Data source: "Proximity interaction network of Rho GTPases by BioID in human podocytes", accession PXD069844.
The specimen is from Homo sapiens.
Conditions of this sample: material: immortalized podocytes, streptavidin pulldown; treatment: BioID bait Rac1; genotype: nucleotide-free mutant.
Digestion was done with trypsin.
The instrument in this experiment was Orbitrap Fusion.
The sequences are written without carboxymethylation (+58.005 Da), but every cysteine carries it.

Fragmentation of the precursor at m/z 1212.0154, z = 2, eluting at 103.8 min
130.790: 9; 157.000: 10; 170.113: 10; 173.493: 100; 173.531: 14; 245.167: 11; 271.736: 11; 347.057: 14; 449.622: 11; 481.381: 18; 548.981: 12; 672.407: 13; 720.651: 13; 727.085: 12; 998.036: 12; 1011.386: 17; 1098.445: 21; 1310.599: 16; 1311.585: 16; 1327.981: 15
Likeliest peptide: EVFSSCSSEVVLSGDDEEYQR - 0.60
Fragment ions: 1011.386 y8+, 1098.445 y9+, 1310.599 y11+